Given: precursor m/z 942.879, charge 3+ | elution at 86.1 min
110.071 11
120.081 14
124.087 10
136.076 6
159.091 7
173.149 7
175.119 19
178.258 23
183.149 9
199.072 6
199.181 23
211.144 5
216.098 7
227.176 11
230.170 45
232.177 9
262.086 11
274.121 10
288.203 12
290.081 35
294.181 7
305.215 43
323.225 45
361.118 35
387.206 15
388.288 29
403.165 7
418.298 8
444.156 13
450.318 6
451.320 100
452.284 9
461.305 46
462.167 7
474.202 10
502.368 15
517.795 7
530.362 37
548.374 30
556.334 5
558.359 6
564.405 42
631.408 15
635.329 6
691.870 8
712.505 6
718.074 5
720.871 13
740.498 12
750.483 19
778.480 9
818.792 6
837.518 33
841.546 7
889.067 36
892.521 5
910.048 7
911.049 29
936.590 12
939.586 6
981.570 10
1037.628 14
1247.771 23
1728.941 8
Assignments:
mz,ion
451.320,y1 +K[+304.2071]
564.405,y2 +L
750.483,y3 +W
837.518,y4 +S
936.590,y5 +V
1037.628,y6 +T
1247.771,y8 +PI
889.067,y10^2 +PK[+304.2071]
939.586,y11^2 +T
227.176,b2 +LI
387.206,b3 +C[+57.0215]
199.181,a2
361.118,int. C[+57.0215]EA
403.165,int. IC[+57.0215]E
462.167,int. C[+57.0215]EAT
474.202,int. IC[+57.0215]EA
631.408,int. TPK[+304.2071]
740.498,int. PK[+304.2071]PI
778.480,int. FTPK[+304.2071]
841.546,int. PK[+304.2071]PIT
120.081,immonium F
159.091,immonium W
305.215,tag ion
Plausible peptides:
#1 LIC[+57.0215]EATNFTPK[+304.2071]PITVSWLK[+304.2071] (0.99)
Modified residues: carbamidomethylation on C3, a TMTpro tag on K11 and a TMTpro tag on K19; Molecular formula: C119[13C]14H214N26[15N]4O34S; Calculated mass: 2825.6011 Da; Matched intensity: 46%; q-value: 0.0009; Protein's organism: Mus musculus; Measured neutral mass: 2825.615 Da; Order taken from the database: E4-F8, P10-K11, P12-I13

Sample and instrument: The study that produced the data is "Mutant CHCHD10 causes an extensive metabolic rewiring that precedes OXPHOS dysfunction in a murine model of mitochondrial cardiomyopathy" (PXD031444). The sample was sourced from Mus musculus. Recorded for this sample: material: heart. Digestion: trypsin. MS instrument: Orbitrap Fusion Lumos | fragmentation: HCD.